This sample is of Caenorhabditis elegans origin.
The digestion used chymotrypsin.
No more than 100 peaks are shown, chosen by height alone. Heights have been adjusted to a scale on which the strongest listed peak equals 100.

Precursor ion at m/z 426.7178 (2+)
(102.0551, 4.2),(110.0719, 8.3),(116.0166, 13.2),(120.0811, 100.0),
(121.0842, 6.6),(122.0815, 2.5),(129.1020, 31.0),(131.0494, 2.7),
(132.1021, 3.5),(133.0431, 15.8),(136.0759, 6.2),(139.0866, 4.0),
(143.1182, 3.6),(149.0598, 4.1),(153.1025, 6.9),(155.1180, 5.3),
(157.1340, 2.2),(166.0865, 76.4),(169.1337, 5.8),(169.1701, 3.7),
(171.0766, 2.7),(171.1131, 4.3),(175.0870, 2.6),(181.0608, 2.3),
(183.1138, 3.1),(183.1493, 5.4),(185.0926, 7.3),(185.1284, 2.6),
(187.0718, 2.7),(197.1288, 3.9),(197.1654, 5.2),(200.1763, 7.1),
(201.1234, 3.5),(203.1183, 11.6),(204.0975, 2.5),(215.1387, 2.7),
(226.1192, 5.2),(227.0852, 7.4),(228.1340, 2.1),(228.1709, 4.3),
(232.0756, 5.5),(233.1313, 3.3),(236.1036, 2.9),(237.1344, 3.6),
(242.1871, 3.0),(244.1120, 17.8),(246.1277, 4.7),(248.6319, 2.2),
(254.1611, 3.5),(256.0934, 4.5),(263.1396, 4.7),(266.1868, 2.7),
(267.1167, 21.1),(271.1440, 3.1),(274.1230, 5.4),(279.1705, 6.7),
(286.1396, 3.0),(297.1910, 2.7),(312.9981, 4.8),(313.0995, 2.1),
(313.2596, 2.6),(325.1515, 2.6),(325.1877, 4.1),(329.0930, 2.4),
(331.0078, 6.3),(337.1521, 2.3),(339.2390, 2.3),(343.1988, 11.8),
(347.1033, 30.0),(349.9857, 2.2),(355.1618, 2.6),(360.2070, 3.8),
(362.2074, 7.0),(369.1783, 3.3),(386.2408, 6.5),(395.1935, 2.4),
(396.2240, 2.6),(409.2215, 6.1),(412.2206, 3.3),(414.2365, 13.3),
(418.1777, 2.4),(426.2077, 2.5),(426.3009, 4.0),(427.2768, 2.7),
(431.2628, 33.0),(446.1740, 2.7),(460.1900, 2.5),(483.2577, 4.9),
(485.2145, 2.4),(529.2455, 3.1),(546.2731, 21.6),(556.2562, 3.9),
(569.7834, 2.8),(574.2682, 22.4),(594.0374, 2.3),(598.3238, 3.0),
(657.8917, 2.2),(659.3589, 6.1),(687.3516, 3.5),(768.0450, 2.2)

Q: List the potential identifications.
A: KVDAC(+57.02)IF
Estimated probability: 99%

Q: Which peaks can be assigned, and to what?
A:
- y(1)+, 166.0865
- y(2)+, 279.1705
- b(2)+, 228.1709
- b(3)+, 343.1988
- b(4)+, 414.2365
- b(5)+, 574.2682
- b(6)+, 687.3516
- b(3)-H2O+, 325.1877
- b(4)-H2O+, 396.2240
- b(5)-H2O+, 556.2562
- a(2)+, 200.1763
- a(4)+, 386.2408
- a(5)+, 546.2731
- a(6)+, 659.3589
- VDA internal, 286.1396
- DAC(+57.02) internal, 347.1033
- VDAC(+57.02) internal, 446.1740
- DAC(+57.02)I internal, 460.1900
- Imm-F, 120.0811
- Imm-C(cam), 133.0431
- Imm-F isotope, 121.0842

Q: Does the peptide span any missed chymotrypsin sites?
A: None were missed.

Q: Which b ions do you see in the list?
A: b2, b3, b4, b5 and b6.

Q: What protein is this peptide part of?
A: Failed axon connections homolog (faxc-2, Q9NAG5), residues 247 to 253.